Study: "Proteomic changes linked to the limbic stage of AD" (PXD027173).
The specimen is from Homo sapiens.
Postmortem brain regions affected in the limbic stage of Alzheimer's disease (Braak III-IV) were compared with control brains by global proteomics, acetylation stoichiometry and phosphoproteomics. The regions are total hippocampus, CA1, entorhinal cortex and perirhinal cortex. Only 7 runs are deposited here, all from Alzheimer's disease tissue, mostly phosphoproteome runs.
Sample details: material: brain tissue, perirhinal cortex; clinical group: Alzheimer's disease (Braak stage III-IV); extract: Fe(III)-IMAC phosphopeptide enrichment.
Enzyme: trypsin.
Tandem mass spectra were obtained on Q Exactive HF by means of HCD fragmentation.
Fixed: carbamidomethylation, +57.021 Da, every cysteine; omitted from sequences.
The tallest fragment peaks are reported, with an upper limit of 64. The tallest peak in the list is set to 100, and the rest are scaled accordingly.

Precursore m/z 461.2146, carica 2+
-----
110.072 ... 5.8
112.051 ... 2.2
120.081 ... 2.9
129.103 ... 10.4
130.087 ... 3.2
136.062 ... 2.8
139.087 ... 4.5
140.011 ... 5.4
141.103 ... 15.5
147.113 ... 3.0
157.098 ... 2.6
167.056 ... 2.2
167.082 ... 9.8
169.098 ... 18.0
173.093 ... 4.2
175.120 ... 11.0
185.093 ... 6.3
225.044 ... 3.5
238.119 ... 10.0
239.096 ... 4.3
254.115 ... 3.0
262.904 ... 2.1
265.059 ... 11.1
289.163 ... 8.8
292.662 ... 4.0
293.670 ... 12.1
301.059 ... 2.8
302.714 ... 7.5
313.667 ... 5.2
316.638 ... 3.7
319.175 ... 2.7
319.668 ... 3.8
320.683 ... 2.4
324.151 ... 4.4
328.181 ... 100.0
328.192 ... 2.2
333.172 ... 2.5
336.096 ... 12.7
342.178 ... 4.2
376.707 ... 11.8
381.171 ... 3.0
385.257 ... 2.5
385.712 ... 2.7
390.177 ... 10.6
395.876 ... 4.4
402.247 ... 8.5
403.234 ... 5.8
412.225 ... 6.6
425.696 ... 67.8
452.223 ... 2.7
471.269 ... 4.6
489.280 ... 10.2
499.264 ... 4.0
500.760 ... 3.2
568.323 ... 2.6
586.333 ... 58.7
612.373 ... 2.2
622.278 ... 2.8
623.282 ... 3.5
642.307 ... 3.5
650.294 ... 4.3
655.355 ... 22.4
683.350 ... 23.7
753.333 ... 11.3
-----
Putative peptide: APS[Phospho]PSINR [0.99]
Molecular formula: C35H61N12O15P; Theoretical neutral mass: 920.4117 Da; Bonds covered: 7 of 7; From protein: Rab5 GDP/GTP exchange factor (RABGEF1, Q9UJ41); Residues: 122-129; Taxon: Homo sapiens; Neutral mass: 920.415 Da
Fragment matches: 175.120 (y1), 289.163 (y2), 402.247 (y3), 489.280 (y4), 586.333 (y5), 293.670 (y5(2+)), 753.333 (y6), 425.696 (y7(2+)), 169.098 (b2), 336.096 (b3), 471.269 (y4-H2O), 568.323 (y5-H2O), 655.355 (y6-H3PO4), 328.181 (y6-H3PO4(2+)), 376.707 (y7-H3PO4(2+)), 238.119 (b3-H3PO4), 141.103 (a2), 412.225 (p-H3PO4(2+)), 157.098 (internal PS-CO), 167.082 (internal PS-H2O), 185.093 (internal PS), 265.059 (internal PS[Phospho])